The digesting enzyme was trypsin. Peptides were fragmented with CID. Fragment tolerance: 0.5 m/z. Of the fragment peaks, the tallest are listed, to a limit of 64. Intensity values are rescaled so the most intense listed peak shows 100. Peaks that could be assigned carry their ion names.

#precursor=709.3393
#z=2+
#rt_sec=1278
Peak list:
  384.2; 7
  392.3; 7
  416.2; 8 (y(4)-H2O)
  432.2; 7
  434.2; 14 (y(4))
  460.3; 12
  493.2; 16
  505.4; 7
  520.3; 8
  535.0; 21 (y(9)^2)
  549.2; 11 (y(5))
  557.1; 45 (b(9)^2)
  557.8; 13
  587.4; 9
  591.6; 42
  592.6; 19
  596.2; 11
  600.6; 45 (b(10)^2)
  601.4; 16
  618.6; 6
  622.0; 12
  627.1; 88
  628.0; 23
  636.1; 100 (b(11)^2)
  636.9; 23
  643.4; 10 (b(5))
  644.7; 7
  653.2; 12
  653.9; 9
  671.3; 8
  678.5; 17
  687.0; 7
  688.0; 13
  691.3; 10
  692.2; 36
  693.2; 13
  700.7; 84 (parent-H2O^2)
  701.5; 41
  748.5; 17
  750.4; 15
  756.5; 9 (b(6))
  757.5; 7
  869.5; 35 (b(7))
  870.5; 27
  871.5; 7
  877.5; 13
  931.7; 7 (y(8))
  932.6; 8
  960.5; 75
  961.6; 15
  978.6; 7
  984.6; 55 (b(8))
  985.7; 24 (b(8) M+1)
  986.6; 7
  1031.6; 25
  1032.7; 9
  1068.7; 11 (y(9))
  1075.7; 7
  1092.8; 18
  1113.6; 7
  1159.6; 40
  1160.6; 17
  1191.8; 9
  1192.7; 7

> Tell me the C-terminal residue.
It is glutamate (E).

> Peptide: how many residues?
Peptide length = 12 residues.

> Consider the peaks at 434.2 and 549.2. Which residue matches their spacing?
Gap 115.0: aspartate (D), residue mass 115.0.

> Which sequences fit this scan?
AYDHRILDQSAE [0.99]